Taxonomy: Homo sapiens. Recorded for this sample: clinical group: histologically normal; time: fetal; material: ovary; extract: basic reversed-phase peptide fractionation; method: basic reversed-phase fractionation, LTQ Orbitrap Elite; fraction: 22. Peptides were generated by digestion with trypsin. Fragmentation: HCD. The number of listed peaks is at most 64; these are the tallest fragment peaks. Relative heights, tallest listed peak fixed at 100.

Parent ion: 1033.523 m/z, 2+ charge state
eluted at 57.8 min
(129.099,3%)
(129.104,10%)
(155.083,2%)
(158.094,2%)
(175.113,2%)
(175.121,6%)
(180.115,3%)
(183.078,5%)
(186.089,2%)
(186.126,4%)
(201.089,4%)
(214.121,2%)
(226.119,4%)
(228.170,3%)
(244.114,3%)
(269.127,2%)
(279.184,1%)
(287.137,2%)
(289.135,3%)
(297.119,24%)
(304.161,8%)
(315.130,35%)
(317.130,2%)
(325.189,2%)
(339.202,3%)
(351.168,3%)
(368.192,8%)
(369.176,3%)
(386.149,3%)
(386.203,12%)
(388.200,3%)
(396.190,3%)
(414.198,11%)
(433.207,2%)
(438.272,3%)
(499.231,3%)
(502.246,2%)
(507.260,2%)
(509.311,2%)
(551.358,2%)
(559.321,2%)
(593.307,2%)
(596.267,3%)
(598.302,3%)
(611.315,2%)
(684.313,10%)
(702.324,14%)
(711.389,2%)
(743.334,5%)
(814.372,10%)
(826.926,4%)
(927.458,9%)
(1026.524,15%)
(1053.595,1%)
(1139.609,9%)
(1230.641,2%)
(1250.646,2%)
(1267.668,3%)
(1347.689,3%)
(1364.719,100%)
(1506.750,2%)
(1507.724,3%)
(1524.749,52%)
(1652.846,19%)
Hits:
1) EANVKC[+57.0215]PQIVIAFYEER | almost certain
Chemical formula: C92H144N24O28S; Theoretical neutral mass: 2065.0303 Da; Explained intensity: 85%; Backbone bonds with an ion: 14 of 16; Protein match: Chromobox protein homolog 5 (CBX5, P45973); Location: 155-171; Species: Homo sapiens; Measured neutral mass: 2065.031 Da; Residues the ladder does not order: E1-A2, Q8-I9
Fragment assignments: y(1) = 175.12 | y(2) = 304.16 | y(3) = 433.21 | y(4) = 596.27 | y(5) = 743.33 | y(6) = 814.37 | y(7) = 927.46 | y(8) = 1026.52 | y(10) = 1267.67 | y(11) = 1364.72 | y(12) = 1524.75 | y(13) = 1652.85 | y(13)++ = 826.93 | b(2) = 201.09 | b(3) = 315.13 | b(4) = 414.20 | b(6) = 702.32 | y(1)-NH3 = 158.09 | y(10)-NH3 = 1250.65 | y(11)-NH3 = 1347.69 | y(12)-H2O = 1506.75 | y(12)-NH3 = 1507.72 | b(2)-H2O = 183.08 | b(3)-H2O = 297.12 | b(4)-H2O = 396.19 | b(6)-H2O = 684.31 | a(3) = 287.14 | a(4) = 386.20 | int(NV-CO) = 186.13 | int(NV) = 214.12 | int(PQ) = 226.12 | int(VK) = 228.17 | int(KC[+57.0215]) = 289.14 | int(PQI) = 339.20 | int(C[+57.0215]PQ) = 386.15 | int(VKC[+57.0215]) = 388.20 | int(PQIV) = 438.27 | int(C[+57.0215]PQI) = 499.23 | int(NVKC[+57.0215]) = 502.25 | int(PQIVI) = 551.36